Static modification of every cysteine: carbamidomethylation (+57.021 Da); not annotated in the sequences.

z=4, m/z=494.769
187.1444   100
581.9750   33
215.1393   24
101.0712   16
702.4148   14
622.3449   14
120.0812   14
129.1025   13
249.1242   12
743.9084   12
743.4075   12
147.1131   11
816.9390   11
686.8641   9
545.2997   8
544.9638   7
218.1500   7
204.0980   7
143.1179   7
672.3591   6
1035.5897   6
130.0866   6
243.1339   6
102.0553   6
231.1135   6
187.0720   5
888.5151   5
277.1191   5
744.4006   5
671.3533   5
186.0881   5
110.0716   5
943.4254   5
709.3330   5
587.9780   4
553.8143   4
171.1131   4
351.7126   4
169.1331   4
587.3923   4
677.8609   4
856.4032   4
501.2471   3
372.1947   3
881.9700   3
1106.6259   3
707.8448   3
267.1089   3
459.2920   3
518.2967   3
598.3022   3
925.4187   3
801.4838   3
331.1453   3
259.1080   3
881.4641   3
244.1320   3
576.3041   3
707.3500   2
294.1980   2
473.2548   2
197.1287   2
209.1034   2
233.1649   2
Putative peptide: TLEFLEHAFSVDKQIAK
P(correct): 99%
Theoretical neutral mass: 1975.0415 Da
Matched intensity: 74%
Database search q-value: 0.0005
Observed mass: 1975.047 Da
Peptide ends: one end was not made by the enzyme
Order not fixed by the main ion series: T1-L2, Q14-I15
Labelled peaks:
imm(Q): 101.07
imm(E): 102.06
imm(H): 110.07
imm(F): 120.08
y1-H2O: 129.10
y1-NH3: 130.09
y1: 147.11
a2: 187.14
b2-H2O: 197.13
HA internal: 209.10
b2: 215.14
y2: 218.15
LE internal: 243.13
EF-CO internal: 249.12
EF-H2O internal: 259.11
EH internal: 267.11
EF internal: 277.12
y5++: 294.20
y6++: 351.71
y4: 459.29
y9++: 518.30
y14+++: 544.96
y10-NH3++: 545.30
y10++: 553.81
y5: 587.39
y15+++: 587.98
y11++: 622.34
y12-H2O++: 677.86
y12++: 686.86
y6: 702.41
y13++: 743.41
y13++ isotope: 743.91
y7: 801.48
y14++: 816.94
y15++: 881.46
y15++ isotope: 881.97
y8: 888.52
y9: 1035.59
y10: 1106.63

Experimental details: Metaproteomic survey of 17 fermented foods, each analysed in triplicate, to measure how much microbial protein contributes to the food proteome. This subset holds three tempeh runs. Conditions of this sample: material: tempeh; extract: SDS lysate, S-Trap tryptic peptides. Digestion enzyme: trypsin. The instrument was Orbitrap Exploris 480, and the fragmentation method was HCD.